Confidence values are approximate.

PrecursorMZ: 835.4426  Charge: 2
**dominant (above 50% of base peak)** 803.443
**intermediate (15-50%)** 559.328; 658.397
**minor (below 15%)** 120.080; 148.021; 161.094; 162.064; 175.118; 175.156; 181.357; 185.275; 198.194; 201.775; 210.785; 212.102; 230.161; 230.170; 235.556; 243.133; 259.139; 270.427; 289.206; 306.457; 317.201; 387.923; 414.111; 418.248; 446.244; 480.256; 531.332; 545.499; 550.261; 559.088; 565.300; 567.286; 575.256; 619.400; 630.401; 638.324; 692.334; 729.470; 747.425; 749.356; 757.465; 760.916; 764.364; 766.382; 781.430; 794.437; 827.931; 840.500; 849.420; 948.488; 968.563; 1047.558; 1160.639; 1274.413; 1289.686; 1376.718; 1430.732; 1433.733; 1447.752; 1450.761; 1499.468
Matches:
1. [+229.1629]-SELVVM[+15.9949]QASGFTR [very high]
Elemental formula: C69[13C]4H121N18[15N]O23S
Intensity explained: 77%
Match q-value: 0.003
Residues whose order the peaks leave open: G10-T12
Labelled peaks:
175.118: y1
480.256: y4
567.286: y5
638.324: y6
766.382: y7
317.201: b1
446.244: b2
559.328: b3
658.397: b4
757.465: b5
259.139: y2-NH3
550.261: y5-NH3
749.356: y7-NH3
849.420: y8-CH4SO
948.488: y9-CH4SO
1047.558: y10-CH4SO
1160.639: y11-CH4SO
1289.686: y12-CH4SO
840.500: b6-CH4SO
968.563: b7-CH4SO
1376.718: b11-H2O
289.206: a1
418.248: a2
531.332: a3
630.401: a4
729.470: a5
803.443: p-CH4SO^2
120.080: immonium F
230.170: intact tag

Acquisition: The protease used was trypsin. Analysis was carried out on Orbitrap Fusion Lumos.